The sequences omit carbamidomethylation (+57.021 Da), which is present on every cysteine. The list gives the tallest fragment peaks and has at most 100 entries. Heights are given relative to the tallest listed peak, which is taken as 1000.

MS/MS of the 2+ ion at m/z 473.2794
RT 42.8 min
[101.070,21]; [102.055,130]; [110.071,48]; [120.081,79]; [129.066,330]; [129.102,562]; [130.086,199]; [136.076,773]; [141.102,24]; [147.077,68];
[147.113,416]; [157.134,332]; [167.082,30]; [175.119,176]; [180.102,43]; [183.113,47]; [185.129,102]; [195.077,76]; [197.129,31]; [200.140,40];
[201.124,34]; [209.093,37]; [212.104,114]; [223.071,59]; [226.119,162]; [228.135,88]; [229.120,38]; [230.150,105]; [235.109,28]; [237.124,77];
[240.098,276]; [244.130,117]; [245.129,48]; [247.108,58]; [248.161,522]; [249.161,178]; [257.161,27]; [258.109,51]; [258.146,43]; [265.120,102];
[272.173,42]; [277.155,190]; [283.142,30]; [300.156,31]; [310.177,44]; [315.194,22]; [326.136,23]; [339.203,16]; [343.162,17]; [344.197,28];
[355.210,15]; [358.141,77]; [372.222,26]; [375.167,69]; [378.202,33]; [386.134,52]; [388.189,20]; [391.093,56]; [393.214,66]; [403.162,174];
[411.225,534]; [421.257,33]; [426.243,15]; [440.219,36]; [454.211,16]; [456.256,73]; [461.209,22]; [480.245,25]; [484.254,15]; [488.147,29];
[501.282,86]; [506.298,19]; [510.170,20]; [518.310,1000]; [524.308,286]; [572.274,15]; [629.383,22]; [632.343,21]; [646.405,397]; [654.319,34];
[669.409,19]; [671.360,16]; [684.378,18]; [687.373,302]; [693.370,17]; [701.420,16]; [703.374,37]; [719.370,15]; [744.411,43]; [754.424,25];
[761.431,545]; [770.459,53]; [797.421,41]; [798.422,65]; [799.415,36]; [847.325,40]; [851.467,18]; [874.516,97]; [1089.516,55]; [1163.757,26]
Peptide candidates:
1) ALDKPFVR | almost certain
Molecular formula: C44H72N12O11; Theoretical neutral mass: 944.5444 Da; Bonds covered: 6 of 7; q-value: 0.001; Order taken from the database: F6-V7
Ions assigned:
mz,ion
120.08,Imm-F
157.13,a2
175.12,y1
185.13,b2
257.16,y2-NH3
300.16,b3
315.19,y5-NH3++
344.20,internal PFV
411.23,b4-NH3
421.26,y3
501.28,y4-NH3
518.31,y4
629.38,y5-NH3
646.41,y5
744.41,y6-NH3
761.43,y6
874.52,y7

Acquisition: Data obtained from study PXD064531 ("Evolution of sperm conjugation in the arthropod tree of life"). Cleaved with trypsin. MS instrument: Orbitrap Fusion Lumos.